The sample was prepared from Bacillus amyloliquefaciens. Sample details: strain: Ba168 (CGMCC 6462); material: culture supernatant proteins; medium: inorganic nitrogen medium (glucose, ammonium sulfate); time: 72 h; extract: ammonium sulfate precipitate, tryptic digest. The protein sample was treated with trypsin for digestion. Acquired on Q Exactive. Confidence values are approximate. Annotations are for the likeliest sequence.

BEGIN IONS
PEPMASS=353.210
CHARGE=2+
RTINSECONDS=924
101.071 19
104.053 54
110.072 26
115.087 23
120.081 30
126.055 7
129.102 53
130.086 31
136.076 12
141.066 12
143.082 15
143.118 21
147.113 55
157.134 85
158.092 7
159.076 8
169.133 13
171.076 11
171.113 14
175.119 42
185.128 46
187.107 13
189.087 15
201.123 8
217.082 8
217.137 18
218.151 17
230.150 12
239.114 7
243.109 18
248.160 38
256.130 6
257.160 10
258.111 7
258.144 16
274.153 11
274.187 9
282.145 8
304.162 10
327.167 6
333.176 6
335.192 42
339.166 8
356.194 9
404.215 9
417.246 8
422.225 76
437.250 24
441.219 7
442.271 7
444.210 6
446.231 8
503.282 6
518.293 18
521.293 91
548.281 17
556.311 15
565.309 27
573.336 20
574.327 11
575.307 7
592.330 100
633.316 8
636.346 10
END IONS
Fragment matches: 147.113 [y1 +K], 248.160 [y2 +T], 335.192 [y3 +S], 422.225 [y4 +S], 521.293 [y5 +V], 592.330 [y6 +A], 185.128 [b2 +LA], 129.102 [y1-H2O], 130.086 [y1-NH3], 230.150 [y2-H2O], 404.215 [y4-H2O], 503.282 [y5-H2O], 575.307 [y6-NH3], 157.134 [a2], 143.118 [internal-AV-CO], 171.076 [internal-ST-H2O], 171.113 [internal-AV], 187.107 [internal-VS], 189.087 [internal-ST], 258.144 [internal-AVS]
Possible sequences:
1) LAVSSTK: 99%
Calculated monoisotopic mass: 704.4069 Da; Cleavages seen: 6 of 6; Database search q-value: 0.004; Precursor neutral mass: 704.405 Da; Residues the ladder does not order: none